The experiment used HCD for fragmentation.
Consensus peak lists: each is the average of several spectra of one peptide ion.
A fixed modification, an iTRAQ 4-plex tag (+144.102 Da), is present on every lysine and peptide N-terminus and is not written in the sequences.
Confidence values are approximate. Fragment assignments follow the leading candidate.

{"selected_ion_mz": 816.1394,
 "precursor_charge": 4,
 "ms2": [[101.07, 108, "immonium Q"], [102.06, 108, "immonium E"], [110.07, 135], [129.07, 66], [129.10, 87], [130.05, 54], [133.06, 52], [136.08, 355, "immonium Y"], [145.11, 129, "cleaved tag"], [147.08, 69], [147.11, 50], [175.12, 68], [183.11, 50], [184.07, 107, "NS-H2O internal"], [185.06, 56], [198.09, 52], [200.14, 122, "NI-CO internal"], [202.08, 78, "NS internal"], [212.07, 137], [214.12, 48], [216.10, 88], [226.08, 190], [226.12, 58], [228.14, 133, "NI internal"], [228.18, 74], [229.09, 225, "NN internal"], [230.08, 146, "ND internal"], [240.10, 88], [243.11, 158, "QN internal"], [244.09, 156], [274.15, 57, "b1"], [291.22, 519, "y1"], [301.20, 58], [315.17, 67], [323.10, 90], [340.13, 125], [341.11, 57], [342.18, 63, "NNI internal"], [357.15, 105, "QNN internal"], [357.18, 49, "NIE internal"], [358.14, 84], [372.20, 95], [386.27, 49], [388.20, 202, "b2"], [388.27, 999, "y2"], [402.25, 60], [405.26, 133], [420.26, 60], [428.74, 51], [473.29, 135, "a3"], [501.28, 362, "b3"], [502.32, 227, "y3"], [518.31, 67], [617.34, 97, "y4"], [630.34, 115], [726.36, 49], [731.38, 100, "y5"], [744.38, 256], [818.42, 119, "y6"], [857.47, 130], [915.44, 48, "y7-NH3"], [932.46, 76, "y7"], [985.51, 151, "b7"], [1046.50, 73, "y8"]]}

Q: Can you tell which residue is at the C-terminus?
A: It is lysine (K).

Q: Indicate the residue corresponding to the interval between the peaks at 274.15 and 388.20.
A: Observed 114.05, residue mass 114.04, matched to asparagine (N).

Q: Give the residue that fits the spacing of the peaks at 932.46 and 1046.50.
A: Subtraction gives 114.04, which matches the residue mass of asparagine (N) (114.04).

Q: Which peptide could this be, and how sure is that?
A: ENIQNIEQNNINNQYNQNNSNDNPK [99%]

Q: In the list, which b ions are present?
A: b1, b2, b3 and b7.